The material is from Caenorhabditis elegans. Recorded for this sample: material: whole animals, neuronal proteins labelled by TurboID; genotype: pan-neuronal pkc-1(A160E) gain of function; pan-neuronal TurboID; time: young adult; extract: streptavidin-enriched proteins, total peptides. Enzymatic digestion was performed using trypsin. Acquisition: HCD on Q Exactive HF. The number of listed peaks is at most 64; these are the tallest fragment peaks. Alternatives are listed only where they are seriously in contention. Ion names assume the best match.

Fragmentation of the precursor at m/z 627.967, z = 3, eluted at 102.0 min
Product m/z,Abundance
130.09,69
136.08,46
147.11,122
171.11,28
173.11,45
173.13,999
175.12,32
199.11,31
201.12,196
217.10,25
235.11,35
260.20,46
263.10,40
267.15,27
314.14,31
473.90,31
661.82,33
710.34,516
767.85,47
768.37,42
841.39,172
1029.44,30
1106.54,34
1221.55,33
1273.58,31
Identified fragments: y1 +K (147.11); y2 +L (260.20); y9 (1106.54); y10 +D (1221.55); y11(2+) +T (661.82); y12(2+) +P (710.34); y13(2+) +D (767.85); y14(2+) +F (841.39); b2 +SI (201.12); y1-NH3 (130.09); a2 (173.13); internal PT-CO (171.11); internal PT (199.11); internal FD-CO (235.11); internal FD (263.10); internal DPT (314.14)
Best match: SIFDPTDEEARTEMLK - 99%
Modifications: none
Chemical formula: C80H128N20O30S
Calculated mass: 1880.8826 Da
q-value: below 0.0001
Organism: Caenorhabditis elegans
Measured neutral mass: 1880.879 Da
Residues whose order the peaks leave open: S1-I2, E8-M14